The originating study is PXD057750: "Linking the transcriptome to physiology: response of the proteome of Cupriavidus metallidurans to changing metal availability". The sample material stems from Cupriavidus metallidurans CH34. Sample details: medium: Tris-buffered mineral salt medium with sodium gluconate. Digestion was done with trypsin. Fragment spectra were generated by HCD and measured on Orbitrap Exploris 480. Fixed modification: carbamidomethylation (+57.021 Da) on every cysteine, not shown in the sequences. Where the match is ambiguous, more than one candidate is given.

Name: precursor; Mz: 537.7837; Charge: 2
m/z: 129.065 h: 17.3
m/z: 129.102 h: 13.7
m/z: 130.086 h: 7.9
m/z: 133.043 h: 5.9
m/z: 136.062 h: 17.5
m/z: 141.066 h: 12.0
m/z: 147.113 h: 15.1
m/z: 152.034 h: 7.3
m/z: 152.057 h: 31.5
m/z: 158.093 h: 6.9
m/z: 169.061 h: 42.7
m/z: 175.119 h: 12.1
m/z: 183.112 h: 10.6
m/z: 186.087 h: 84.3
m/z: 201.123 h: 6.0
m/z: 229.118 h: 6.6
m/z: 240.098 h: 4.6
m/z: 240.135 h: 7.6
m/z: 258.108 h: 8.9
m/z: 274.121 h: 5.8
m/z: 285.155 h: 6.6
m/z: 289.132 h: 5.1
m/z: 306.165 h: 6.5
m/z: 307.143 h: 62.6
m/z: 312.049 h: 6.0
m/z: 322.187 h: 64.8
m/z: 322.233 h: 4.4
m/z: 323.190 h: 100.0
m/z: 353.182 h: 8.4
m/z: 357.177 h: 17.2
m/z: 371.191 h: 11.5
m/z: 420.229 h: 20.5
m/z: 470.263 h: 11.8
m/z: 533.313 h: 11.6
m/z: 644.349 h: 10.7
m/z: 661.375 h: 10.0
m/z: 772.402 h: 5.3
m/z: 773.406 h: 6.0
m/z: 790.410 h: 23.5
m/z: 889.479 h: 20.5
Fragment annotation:
* 129.102 = y(1)-18
* 130.086 = y(1)-17
* 133.043 = imm C(cam)
* 147.113 = y(1)
* 158.093 = a(2)
* 169.061 = b(2)-17
* 186.087 = b(2)
* 201.123 = int. VE-28
* 229.118 = int. VE
* 240.098 = int. EQ-18
* 258.108 = int. EQ
* 274.121 = int. IC
* 285.155 = b(3)
* 289.132 = y(2)-18
* 307.143 = y(2)
* 353.182 = int. EQL-18
* 357.177 = int. QVE
* 371.191 = int. EQL
* 420.229 = y(3)
* 470.263 = int. VEQL
* 533.313 = y(4)
* 644.349 = y(5)-17
* 661.375 = y(5)
* 772.402 = y(6)-18
* 790.410 = y(6)
* 889.479 = y(7)
Suggested sequence: GQVEQLICK, 99%
Elemental formula: C45H79N13O15S; Precursor error: -1.0 ppm; Backbone bonds with an ion: 7 of 8; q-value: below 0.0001; From protein: Uncharacterized protein (Rmet_4006, Q1LG52); Residues: 35-43; Neutral mass: 1073.553 Da